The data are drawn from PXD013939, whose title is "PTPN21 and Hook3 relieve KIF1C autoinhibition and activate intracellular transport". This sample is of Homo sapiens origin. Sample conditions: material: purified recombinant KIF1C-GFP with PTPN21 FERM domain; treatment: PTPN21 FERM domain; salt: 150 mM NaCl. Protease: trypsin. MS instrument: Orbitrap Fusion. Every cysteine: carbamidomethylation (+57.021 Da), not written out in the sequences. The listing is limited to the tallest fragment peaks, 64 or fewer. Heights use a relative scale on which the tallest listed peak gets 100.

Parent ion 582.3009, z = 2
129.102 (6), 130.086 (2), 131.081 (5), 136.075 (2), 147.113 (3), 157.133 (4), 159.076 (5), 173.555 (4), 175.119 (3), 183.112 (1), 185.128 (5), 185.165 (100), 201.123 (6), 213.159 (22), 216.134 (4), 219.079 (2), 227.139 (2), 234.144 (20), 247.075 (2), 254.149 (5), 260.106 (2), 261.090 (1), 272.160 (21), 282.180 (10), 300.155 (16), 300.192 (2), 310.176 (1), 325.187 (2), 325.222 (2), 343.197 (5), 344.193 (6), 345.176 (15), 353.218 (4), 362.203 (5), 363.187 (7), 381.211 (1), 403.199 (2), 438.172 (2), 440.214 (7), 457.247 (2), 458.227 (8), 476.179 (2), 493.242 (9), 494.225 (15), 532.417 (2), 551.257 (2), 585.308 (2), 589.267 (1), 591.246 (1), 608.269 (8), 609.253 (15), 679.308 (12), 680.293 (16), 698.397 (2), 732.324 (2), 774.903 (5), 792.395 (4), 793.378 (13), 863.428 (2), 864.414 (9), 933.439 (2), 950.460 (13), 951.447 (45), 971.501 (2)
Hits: {"VISALADMQ[Deamidated]SK": "80%"}
Neutral mass: 1162.587 Da
Peaks accounted for: y1-H2O 129.102; y1-NH3 130.086; internal SA-CO 131.081; y1 147.113; internal AL-CO 157.133; internal SA 159.076; internal IS-H2O 183.112; internal AL 185.128; a2 185.165; internal IS 201.123; b2 213.159; y2-H2O 216.134; internal DM-CO 219.079; y2 234.144; internal DM 247.075; internal ISA-H2O 254.149; internal MQ[Deamidated] 261.090; internal ISA 272.160; b3-H2O 282.180; internal LAD 300.155; b3 300.192; internal SALA 343.197; y3-H2O 345.176; b4-H2O 353.218; y3 363.187; y4 494.225; y5-H2O 591.246; y5 609.253; y6 680.293; y7 793.378; y8 864.414; y9-H2O 933.439; y9 951.447